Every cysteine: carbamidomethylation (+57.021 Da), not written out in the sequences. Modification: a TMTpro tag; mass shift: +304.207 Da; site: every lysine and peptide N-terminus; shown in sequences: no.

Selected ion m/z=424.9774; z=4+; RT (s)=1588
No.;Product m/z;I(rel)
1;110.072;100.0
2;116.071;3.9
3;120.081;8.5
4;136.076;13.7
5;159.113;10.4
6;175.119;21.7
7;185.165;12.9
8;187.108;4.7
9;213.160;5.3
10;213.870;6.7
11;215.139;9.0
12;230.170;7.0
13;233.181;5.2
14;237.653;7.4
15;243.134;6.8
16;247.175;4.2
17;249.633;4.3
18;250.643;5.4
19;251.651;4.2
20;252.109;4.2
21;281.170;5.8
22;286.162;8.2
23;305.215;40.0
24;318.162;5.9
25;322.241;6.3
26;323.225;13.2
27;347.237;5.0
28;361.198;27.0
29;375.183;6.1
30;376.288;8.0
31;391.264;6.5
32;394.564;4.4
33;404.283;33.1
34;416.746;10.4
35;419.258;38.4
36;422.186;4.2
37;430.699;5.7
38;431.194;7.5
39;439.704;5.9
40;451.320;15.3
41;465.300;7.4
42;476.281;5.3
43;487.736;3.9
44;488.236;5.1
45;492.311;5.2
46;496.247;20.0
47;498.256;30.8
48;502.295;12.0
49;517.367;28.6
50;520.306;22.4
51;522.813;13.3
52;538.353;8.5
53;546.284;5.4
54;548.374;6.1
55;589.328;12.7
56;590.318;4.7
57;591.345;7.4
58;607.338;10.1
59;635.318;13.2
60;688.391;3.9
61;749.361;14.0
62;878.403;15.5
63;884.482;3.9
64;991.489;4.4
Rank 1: NTSVLENHHWR
Estimated probability: 99%
Mods: only the fixed ones | Theoretical neutral mass: 1695.8766 Da | Intensity explained: 64% | Source protein: High affinity 3',5'-cyclic-AMP phosphodiesterase 7A (PDE7A, Q13946) | Protein positions: 277-287 | Taxon: Homo sapiens | Precursor neutral mass: 1695.880 Da
Ions assigned:
m/z 175.119: y1+
m/z 361.198: y2+
m/z 498.256: y3+
m/z 249.633: y3++
m/z 635.318: y4+
m/z 318.162: y4++
m/z 749.361: y5+
m/z 375.183: y5++
m/z 878.403: y6+
m/z 439.704: y6++
m/z 991.489: y7+
m/z 496.247: y7++
m/z 419.258: b1+
m/z 520.306: b2+
m/z 607.338: b3+
m/z 430.699: y6-H2O++
m/z 431.194: y6-NH3++
m/z 487.736: y7-NH3++
m/z 502.295: b2-H2O+
m/z 589.328: b3-H2O+
m/z 688.391: b4-H2O+
m/z 391.264: a1+
m/z 492.311: a2+
m/z 159.113: int. SV-CO
m/z 185.165: int. VL-CO
m/z 187.108: int. SV
m/z 213.160: int. VL
m/z 215.139: int. LE-CO
m/z 243.134: int. LE
m/z 252.109: int. NH
m/z 110.072: imm H
m/z 305.215: cleaved tag

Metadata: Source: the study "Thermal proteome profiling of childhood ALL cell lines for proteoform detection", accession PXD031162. The sample comes from Homo sapiens. The protease here was trypsin. Spectra were recorded on Q Exactive HF using HCD fragmentation.